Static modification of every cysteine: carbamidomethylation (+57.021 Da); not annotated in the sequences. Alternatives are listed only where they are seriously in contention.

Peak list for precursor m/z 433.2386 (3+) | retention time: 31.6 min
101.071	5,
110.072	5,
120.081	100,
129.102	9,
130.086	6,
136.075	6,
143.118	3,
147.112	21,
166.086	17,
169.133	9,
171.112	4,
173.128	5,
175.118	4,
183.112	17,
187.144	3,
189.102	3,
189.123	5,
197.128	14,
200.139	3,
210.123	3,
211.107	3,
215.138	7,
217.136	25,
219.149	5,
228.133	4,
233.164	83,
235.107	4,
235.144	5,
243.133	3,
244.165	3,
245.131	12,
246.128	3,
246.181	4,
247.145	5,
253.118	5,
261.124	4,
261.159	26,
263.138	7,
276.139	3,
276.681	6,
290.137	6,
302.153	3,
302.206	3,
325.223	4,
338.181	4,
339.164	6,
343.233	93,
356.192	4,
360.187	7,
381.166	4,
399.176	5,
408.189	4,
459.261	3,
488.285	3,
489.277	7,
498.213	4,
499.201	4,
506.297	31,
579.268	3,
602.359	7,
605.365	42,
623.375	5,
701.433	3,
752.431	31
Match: HFNPTVLNLSR
Reliability: likely
Peak labels: 110.072 -> immonium H | 120.081 -> immonium F | 175.118 -> y1 | 290.137 -> b5-H2O 2+ | 381.166 -> b3-H2O | 399.176 -> b3 | 489.277 -> y4 | 579.268 -> b5-H2O | 602.359 -> y5 | 701.433 -> y6

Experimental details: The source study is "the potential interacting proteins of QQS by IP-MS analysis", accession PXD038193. Origin (species): Arabidopsis thaliana. Peptides were generated by digestion with trypsin. For these measurements the instrument was LTQ and fragmentation was done by HCD.